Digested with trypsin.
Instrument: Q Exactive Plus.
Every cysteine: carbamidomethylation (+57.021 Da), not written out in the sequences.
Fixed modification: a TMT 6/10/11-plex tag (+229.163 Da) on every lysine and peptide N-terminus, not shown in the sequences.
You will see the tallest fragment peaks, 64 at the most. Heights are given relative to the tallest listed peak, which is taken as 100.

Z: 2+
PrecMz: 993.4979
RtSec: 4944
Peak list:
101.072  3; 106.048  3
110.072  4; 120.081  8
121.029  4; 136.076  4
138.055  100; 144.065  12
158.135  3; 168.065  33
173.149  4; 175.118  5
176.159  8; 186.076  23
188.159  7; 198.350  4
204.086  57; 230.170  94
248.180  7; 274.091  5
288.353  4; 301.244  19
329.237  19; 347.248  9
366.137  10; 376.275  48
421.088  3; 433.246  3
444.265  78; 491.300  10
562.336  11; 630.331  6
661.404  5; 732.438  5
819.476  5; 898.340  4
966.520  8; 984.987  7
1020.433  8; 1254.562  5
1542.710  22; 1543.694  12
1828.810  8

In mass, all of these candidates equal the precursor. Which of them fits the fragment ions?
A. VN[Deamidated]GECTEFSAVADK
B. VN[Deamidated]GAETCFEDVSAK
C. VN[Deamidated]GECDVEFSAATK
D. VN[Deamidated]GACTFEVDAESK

A

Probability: 0.99
Ion assignments: 120.081 = Imm-F; 230.170 = tag ion; 301.244 = a1; 329.237 = b1; 376.275 = y1; 444.265 = b2; 491.300 = y2; 562.336 = y3; 630.331 = b4; 661.404 = y4; 732.438 = y5; 819.476 = y6; 984.987 = precursor-17(2+); 1020.433 = b7; 1254.562 = b9; 1542.710 = y12